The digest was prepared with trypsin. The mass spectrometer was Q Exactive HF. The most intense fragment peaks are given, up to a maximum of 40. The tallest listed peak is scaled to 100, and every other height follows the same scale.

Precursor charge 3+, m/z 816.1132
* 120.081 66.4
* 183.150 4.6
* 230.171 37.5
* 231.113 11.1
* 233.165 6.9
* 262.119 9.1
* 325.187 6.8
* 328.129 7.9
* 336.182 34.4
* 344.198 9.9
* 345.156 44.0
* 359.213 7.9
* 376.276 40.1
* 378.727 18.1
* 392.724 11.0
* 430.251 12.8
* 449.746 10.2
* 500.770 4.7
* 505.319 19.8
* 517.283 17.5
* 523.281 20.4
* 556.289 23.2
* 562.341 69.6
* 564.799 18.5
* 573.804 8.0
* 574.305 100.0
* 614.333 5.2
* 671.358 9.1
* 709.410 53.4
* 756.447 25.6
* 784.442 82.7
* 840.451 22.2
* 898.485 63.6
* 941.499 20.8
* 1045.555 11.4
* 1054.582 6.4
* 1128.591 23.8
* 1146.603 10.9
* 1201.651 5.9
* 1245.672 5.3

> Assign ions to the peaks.
b4 574.305 | b6 784.442 | y3 562.341 | imm. F 120.081 | b7 898.485 | y4 709.410 | y1 376.276 | whole tag 230.171 | a6 756.447 | b9-H2O 1128.591 | b4-H2O 556.289 | y5 840.451 | y6 941.499 | y2 505.319 | b3 517.283 | b2 430.251 | b8 1045.555 | b9 1146.603 | int. NF 262.119 | b5 671.358 | b1 359.213 | int. PIN 325.187 | y7 1054.582 | y8 1201.651 | b10 1245.672

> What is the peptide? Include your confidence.
  [+229.1629]-EASGPINFTVFLTMFGEK[+229.1629] 0.99

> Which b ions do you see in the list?
b1, b2, b3, b4, b5, b6, b7, b8, b9 and b10.

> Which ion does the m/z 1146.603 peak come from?
Assignment for m/z 1146.603: b9, i.e. the first 9 residues (EASGPINFT), charge 1+.

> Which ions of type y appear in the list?
y1, y2, y3, y4, y5, y6, y7 and y8.

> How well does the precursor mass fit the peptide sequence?
m/z (calc) = 816.1079; error = +6.5 ppm.